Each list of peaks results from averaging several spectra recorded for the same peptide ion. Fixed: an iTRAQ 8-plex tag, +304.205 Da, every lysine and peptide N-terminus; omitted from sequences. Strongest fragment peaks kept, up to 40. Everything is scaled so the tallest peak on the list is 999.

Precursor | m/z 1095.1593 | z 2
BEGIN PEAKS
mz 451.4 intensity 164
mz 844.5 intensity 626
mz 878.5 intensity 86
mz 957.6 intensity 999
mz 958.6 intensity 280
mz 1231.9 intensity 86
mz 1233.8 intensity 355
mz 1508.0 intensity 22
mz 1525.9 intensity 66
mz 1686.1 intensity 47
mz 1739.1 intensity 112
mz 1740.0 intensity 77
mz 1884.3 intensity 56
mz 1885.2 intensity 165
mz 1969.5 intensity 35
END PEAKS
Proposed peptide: QALQVLPQENVTLK
P(correct): 90%
Calculated mass: 2188.3041 Da
Explained intensity: 74%
Protein match: Translation initiation factor IF-2, chloroplastic (At1g17220, Q9SHI1)
Protein's organism: Arabidopsis thaliana
Order taken from the database: Q1-A2, L3-V5, P7-E9, N10-L13
Fragment assignments: 451.4 (y1) | 878.5 (y5) | 1686.1 (y12) | 844.5 (b5) | 957.6 (b6) | 1739.1 (b13) | 1508.0 (b11-NH3) | 958.6 (b6 M+1)

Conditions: Sample: Arabidopsis thaliana. Fragmentation was done with CID. Fragments were measured at unit resolution, so match them within 0.5 m/z.